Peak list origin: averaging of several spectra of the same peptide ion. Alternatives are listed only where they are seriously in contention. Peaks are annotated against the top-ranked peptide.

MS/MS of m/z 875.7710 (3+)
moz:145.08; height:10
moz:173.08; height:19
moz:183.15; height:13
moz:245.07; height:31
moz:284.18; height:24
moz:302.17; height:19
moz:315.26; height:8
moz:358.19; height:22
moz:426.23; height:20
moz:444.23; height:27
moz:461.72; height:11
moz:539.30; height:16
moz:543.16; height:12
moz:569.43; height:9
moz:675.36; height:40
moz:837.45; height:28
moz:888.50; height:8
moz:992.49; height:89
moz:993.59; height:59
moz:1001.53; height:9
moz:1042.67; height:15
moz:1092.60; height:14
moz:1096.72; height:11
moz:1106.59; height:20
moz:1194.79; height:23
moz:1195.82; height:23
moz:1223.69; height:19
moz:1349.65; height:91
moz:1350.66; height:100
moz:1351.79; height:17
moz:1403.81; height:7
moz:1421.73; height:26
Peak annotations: [(539.30, "y4"), (992.49, "y8"), (1349.65, "y11 +PFL"), (675.36, "y11²⁺"), (173.08, "b2 +AT"), (302.17, "b3 +E"), (444.23, "b5 +AA"), (543.16, "b6 +V"), (888.50, "b9 +SEE"), (1092.60, "b11 +FG"), (1403.81, "y12-NH3"), (284.18, "b3-H2O"), (426.23, "b5-H2O"), (145.08, "a2"), (993.59, "y8 iso1")]
Match: ATEAAVSEEFGLAPFLPDQIHFVH (probable)
Calculated mass: 2624.2911 Da
Cleavages seen: 9 of 23
Organism: Escherichia coli

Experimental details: Sampled organism(s): Escherichia coli. Note that fragmentation was by HCD. Fragments were measured at unit resolution, so match them within 0.5 m/z.